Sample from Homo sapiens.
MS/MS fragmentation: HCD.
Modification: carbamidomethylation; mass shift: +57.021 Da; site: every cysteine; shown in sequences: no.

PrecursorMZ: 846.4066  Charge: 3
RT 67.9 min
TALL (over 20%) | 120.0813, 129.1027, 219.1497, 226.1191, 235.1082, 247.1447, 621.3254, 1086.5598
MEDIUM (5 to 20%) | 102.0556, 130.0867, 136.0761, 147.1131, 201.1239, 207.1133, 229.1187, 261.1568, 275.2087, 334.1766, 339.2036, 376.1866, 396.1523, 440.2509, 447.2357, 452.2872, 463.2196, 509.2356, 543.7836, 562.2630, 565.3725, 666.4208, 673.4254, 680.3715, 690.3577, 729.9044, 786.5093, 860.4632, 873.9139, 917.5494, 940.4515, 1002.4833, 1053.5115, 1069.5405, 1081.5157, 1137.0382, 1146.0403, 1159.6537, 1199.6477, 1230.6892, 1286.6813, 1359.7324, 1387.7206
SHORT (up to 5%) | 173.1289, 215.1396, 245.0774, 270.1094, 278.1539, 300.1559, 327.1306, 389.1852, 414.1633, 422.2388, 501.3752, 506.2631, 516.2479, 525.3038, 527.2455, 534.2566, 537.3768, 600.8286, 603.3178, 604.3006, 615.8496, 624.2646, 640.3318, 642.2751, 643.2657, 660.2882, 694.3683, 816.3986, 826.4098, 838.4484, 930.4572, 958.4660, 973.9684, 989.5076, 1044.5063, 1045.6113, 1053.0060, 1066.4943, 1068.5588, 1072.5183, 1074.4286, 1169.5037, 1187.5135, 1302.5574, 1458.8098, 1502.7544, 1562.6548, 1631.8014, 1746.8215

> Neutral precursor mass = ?
Multiplying (m/z − 1.00728) by 3 gives a neutral mass of 2536.198 Da.

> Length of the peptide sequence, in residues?
23 residues long.

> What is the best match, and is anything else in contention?
FVEGTGSLDEDTSLPEGLKDWNK
Estimated confidence: confident

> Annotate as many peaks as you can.
y1 (147.1131), y2 (261.1568), y3 (447.2357), y4 (562.2630), y5 (690.3577), y7 (860.4632), y8 (989.5076), y9 (1086.5598), y9^2 (543.7836), y10 (1199.6477), y11 (1286.6813), y12 (1387.7206), y12^2 (694.3683), y13 (1502.7544), y14 (1631.8014), y14^2 (816.3986), y15 (1746.8215), y15^2 (873.9139), y16^2 (930.4572), y17^2 (973.9684), y18^2 (1002.4833), y19^2 (1053.0060), y20^2 (1081.5157), y21^2 (1146.0403), b2 (247.1447), b3 (376.1866), b5 (534.2566), y1-H2O (129.1027), y1-NH3 (130.0867), y9-H2O (1068.5588), y9-NH3 (1069.5405), y20-H2O^2 (1072.5183), y21-H2O^2 (1137.0382), b5-H2O (516.2479), a2 (219.1497), a5 (506.2631), int SL-CO (173.1289), int SL (201.1239), int VE (229.1187), int DE (245.0774), int EGL (300.1559), int PEGLK (525.3038), int PEGLKD (640.3318), imm E (102.0556), imm F (120.0813), y19^2 isotope (1053.5115)

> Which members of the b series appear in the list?
b2, b3 and b5.

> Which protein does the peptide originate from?
Mitochondrial inner membrane m-AAA protease component AFG3L2 (AFG3L2, Q9Y4W6), residues 759 to 781.

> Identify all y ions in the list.
y1, y2, y3, y4, y5, y7, y8, y9, y10, y11, y12, y13, y14, y15, y16, y17, y18, y19, y20 and y21.

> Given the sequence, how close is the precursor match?
Error in ppm: +0.4 (calculated m/z 846.4063).